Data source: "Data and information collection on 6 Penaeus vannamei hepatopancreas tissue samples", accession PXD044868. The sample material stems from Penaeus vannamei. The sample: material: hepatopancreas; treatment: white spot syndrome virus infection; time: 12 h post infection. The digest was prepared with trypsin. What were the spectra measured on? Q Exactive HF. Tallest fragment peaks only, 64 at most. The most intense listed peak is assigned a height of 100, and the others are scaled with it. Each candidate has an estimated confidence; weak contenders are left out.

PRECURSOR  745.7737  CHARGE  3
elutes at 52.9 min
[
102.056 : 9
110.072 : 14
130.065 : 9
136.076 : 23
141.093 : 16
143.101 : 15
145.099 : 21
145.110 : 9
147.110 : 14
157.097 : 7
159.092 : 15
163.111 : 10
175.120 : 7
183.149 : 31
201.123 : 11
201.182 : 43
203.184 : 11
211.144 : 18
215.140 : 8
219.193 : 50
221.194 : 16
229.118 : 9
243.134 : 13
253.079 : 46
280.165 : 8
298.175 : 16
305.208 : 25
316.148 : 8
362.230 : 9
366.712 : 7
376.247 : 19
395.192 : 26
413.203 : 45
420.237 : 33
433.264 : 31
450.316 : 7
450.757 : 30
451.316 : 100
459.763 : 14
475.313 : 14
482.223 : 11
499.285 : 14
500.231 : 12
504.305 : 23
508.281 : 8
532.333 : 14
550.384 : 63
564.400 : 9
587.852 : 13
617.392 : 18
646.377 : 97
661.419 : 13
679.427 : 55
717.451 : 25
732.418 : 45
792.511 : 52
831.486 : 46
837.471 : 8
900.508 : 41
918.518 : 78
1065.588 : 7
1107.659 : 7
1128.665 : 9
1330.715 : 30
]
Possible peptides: {"[iTRAQ8plex]-AQLDVSPISDIIEVK[iTRAQ8plex]": 0.99}
Mods: an iTRAQ 8-plex tag on the N-terminus and an iTRAQ 8-plex tag on K15; Precursor mass error: +0.4 ppm; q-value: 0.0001; Protein match: Electron transfer flavoprotein subunit alpha (C7M84_009144, A0A3R7QMR5); Protein's organism: Penaeus vannamei; Termini: one end was not made by the enzyme; Residues whose order the peaks leave open: P7-I8, S9-D10
Fragment matches:
m/z 451.32: y1
m/z 918.52: b6
m/z 550.38: y2
m/z 679.43: y3
m/z 792.51: y4
m/z 831.49: b5
m/z 413.20: int PISD
m/z 732.42: b4
m/z 900.51: b6-18
m/z 1330.72: b10
m/z 504.31: b2
m/z 376.25: b1
m/z 617.39: b3
m/z 298.18: int SPI
m/z 661.42: y3-18
m/z 102.06: E immonium
m/z 1128.67: b8
m/z 280.17: int SPI-18
m/z 316.15: int ISD
m/z 1107.66: y7